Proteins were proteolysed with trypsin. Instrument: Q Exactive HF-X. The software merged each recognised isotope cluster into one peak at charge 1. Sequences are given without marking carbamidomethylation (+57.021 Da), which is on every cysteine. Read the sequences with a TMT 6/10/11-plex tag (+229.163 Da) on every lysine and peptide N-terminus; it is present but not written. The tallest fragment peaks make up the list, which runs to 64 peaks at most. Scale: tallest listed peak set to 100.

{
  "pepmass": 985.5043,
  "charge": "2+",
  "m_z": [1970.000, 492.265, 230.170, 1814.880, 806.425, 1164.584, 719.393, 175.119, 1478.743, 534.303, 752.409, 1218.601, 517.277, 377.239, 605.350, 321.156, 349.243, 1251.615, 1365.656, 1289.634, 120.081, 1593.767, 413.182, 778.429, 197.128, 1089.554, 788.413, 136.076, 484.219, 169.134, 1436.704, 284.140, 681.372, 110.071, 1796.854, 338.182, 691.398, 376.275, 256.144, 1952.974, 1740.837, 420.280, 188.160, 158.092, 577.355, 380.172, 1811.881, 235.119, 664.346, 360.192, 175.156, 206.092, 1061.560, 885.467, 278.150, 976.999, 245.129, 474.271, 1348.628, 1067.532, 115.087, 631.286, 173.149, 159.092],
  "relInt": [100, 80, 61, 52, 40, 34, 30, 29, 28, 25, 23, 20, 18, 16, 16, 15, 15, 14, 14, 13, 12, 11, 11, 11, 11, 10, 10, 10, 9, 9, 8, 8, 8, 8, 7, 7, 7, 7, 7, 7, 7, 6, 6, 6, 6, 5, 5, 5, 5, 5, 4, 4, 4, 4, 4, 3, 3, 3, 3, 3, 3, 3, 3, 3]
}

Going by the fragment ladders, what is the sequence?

The neutral mass of the precursor (m/z 985.5043, 2+) is 1968.994 Da.

For the y series, read from the C-terminus and start from water plus a proton (19.018):
y1 175.119: +156.101 = R
y2 338.182: +163.063 = Y
y4 534.303: +196.121 = a gap that fits P + V (order open)
y5 681.372: +147.069 = F
y6 752.409: +71.037 = A
y8 1067.532: +315.123 = a gap that fits E + W (order open)
y9 1164.584: +97.052 = P
y10 1251.615: +87.031 = S
y11 1365.656: +114.041 = N
y12 1478.743: +113.087 = L/I
y13 1593.767: +115.024 = D
What remains between the final y ion and the whole peptide (MH+)? 376.23 = F with the terminal +229.16

b series (read from the N-terminus; start 1.007, a proton):
b1 377.239: +376.232 = F with the terminal +229.16
b2 492.265: +115.026 = D
b3 605.350: +113.085 = L/I
b4 719.393: +114.043 = N
b5 806.425: +87.032 = S
b7 1089.554: +283.129 = a gap that fits P + W (order open)
b8 1218.601: +129.047 = E
b9 1289.634: +71.033 = A
b10 1436.704: +147.070 = F

Across the two ladders, b 1089.554 to the complement of y 1067.532: 186.08 = W

What the steps support is FDLNSPWEAF{196.121}YR; they leave the rest open. I and L are not distinguished.

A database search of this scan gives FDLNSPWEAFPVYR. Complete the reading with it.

196.121 Da is PV, whose residues add up to 196.121.
Peptide mass: 1968.994 Da (calculated).

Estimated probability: 99%
Fragment matches: {"120.081": "imm. F", "136.076": "imm. Y", "158.092": "y1-NH3", "159.092": "imm. W", "169.134": "internal PV-CO", "175.119": "y1", "197.128": "internal PV", "230.170": "cleaved tag", "245.129": "internal FP", "256.144": "internal PW-CO", "284.140": "internal PW", "321.156": "y2-NH3", "338.182": "y2", "349.243": "a1", "360.192": "internal PVY", "377.239": "b1", "413.182": "internal PWE", "484.219": "internal PWEA", "492.265": "b2", "517.277": "y4-NH3", "534.303": "y4", "577.355": "a3", "605.350": "b3", "631.286": "internal PWEAF", "664.346": "y5-NH3", "681.372": "y5", "691.398": "a4", "719.393": "b4", "752.409": "y6", "778.429": "a5", "788.413": "b5-H2O", "806.425": "b5", "885.467": "b6-H2O", "976.999": "precursor-NH3++", "1061.560": "a7", "1067.532": "y8", "1089.554": "b7", "1164.584": "y9", "1218.601": "b8", "1251.615": "y10", "1289.634": "b9", "1348.628": "y11-NH3", "1365.656": "y11", "1436.704": "b10", "1478.743": "y12", "1593.767": "y13", "1970.000": "precursor"}